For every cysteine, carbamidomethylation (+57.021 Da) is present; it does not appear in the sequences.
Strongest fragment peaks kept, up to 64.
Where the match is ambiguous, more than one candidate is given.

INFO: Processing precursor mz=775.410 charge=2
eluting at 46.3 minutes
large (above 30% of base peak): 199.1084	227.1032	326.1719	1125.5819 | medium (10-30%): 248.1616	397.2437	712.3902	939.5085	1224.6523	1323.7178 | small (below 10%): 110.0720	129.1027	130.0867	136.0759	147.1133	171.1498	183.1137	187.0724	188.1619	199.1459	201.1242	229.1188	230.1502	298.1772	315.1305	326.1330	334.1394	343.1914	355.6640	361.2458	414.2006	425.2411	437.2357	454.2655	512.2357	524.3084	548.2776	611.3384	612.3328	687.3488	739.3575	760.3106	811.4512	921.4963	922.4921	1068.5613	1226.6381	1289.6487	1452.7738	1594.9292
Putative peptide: PEVVGEQVTSYLTK (0.99)
PTMs: none
Share of listed intensity explained: 94%
From protein: Cytosolic non-specific dipeptidase (CNDP2, Q96KP4)
Observed mass: 1548.805 Da
Interpreted peaks:
- 129.1027: y1-18
- 130.0867: y1-17
- 136.0759: imm Y
- 147.1133: y1
- 171.1498: VV-28 internal
- 183.1137: VT-18 internal
- 187.0724: GE internal
- 199.1084: a2
- 199.1459: VV internal
- 201.1242: VT internal
- 227.1032: b2
- 229.1188: EV internal
- 230.1502: y2-18
- 248.1616: y2
- 298.1772: a3
- 315.1305: GEQ internal
- 326.1719: b3
- 361.2458: y3
- 397.2437: a4
- 414.2006: VGEQ internal
- 425.2411: b4
- 524.3084: y4
- 611.3384: y5
- 712.3902: y6
- 739.3575: b7
- 811.4512: y7
- 922.4921: y8-17
- 939.5085: y8
- 1068.5613: y9
- 1125.5819: y10
- 1224.6523: y11
- 1323.7178: y12
- 1452.7738: y13

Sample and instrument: The biological material was derived from Homo sapiens. Fragmentation: HCD.